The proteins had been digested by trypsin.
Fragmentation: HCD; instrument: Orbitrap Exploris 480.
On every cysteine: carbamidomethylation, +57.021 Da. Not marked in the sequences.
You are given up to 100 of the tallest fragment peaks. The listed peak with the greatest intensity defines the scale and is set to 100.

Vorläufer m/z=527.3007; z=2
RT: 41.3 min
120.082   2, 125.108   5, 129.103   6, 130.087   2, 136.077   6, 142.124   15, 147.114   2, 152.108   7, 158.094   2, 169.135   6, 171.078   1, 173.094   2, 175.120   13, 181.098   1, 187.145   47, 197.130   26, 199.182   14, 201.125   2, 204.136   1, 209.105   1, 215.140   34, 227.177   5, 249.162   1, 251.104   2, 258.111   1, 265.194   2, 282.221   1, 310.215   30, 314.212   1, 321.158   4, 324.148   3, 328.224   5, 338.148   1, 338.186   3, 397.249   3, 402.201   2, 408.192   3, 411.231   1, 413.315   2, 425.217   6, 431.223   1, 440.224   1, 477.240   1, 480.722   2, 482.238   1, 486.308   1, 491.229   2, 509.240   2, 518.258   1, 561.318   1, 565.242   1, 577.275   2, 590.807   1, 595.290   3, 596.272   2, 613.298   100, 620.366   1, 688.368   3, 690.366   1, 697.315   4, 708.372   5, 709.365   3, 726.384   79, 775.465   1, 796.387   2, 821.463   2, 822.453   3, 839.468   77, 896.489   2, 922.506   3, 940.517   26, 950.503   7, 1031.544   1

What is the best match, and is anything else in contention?
LTLLSTSYR, 99%

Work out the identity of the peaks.
136.077: imm(Y), 158.094: y1-17, 175.120: y1, 187.145: a2, 197.130: b2-18, 199.182: internal LL-28, 201.125: internal LS, 215.140: b2, 227.177: internal LL, 251.104: internal SY, 310.215: b3-18, 314.212: internal LLS, 321.158: y2-17, 328.224: b3, 338.186: y2, 408.192: y3-17, 411.231: y7-18(2+), 425.217: y3, 509.240: y4-17, 595.290: y5-18, 596.272: y5-17, 613.298: y5, 708.372: y6-18, 726.384: y6, 821.463: y7-18, 839.468: y7, 922.506: y8-18, 940.517: y8

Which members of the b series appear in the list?
b2 and b3.